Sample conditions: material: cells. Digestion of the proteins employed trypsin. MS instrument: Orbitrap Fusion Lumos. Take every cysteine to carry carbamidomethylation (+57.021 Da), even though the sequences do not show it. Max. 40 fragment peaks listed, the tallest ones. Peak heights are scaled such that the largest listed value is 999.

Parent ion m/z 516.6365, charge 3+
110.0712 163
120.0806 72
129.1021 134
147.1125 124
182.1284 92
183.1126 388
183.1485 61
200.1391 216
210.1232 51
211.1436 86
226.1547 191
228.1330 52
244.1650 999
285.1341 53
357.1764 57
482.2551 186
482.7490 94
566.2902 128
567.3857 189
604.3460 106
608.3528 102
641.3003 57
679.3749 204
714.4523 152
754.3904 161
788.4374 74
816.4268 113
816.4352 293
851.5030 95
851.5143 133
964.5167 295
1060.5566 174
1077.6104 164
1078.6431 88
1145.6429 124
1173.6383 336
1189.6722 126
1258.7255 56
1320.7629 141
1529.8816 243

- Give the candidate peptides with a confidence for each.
  1. QVLENIHFPLIPK (confident)

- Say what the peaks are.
  * 110.0712 = Imm-H
* 120.0806 = Imm-F
* 129.1021 = y_1-H2O
* 147.1125 = y_1
* 183.1485 = int(PL-CO)
* 200.1391 = a_2
* 210.1232 = b_2-H2O
* 211.1436 = int(PL)
* 226.1547 = y_2-H2O
* 228.1330 = b_2
* 244.1650 = y_2
* 285.1341 = int(HF)
* 357.1764 = int(LEN)
* 482.2551 = b_8-H2O^2
* 482.7490 = b_8-NH3^2
* 566.2902 = b_5-H2O
* 567.3857 = y_5
* 604.3460 = y_10^2
* 679.3749 = b_6-H2O
* 714.4523 = y_6
* 816.4352 = b_7-H2O
* 851.5143 = y_7
* 1060.5566 = b_9-H2O
* 1078.6431 = y_9
* 1173.6383 = b_10-H2O
* 1189.6722 = y_10-H2O
* 1320.7629 = y_11